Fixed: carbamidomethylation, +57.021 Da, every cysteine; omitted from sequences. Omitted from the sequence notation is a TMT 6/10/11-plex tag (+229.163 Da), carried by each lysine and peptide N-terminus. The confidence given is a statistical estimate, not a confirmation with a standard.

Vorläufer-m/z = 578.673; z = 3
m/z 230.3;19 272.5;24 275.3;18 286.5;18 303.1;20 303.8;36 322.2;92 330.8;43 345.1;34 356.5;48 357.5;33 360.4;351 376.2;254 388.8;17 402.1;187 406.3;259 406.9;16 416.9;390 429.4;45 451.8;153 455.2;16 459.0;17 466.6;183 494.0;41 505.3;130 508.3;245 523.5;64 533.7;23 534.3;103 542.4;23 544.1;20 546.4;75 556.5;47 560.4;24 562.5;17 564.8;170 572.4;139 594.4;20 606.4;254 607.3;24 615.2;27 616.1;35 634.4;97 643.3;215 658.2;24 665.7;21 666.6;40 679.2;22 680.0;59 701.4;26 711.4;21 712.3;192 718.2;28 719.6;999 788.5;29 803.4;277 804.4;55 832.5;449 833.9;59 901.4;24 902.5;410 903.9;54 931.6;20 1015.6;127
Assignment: DNIACVILT[Dehydrated]FK
ID confidence: favoured
Ions assigned:
m/z 230.3;19(?) 272.5;24(?) 275.3;18(?) 286.5;18(?) 303.1;20(?) 303.8;36(y3^2) 322.2;92(b4^2) 330.8;43(?) 345.1;34(b1) 356.5;48(?) 357.5;33(?) 360.4;351(y4^2) 376.2;254(y1) 388.8;17(?) 402.1;187(b5^2) 406.3;259(?) 406.9;16(?) 416.9;390(y5^2) 429.4;45(?) 451.8;153(b6^2) 455.2;16(?) 459.0;17(?) 466.6;183(y6^2) 494.0;41(?) 505.3;130(y2-H2O) 508.3;245(b7^2) 523.5;64(y2) 533.7;23(?) 534.3;103(?) 542.4;23(?) 544.1;20(?) 546.4;75(y7^2) 556.5;47(?) 560.4;24(?) 562.5;17(?) 564.8;170(b8^2) 572.4;139(b3) 594.4;20(?) 606.4;254(y3) 607.3;24(y3+i) 615.2;27(?) 616.1;35(?) 634.4;97(?) 643.3;215(b4) 658.2;24(?) 665.7;21(?) 666.6;40(?) 679.2;22(?) 680.0;59(b10^2) 701.4;26(y4-H2O) 711.4;21(?) 712.3;192(?) 718.2;28(?) 719.6;999(y4) 788.5;29(?) 803.4;277(b5) 804.4;55(b5+i) 832.5;449(y5) 833.9;59(?) 901.4;24(?) 902.5;410(b6) 903.9;54(?) 931.6;20(y6) 1015.6;127(b7)

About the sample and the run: The study's record names Homo sapiens and Mus musculus. Recorded for this sample: material: sorted blood reticulocytes; method: TMT multiplexed, SPS-MS3 with FAIMS; fraction: BPRP fraction 07. Digestion was done with trypsin. The method of fragmentation was CID. Low-resolution MS/MS; allow 0.5 m/z on fragment masses.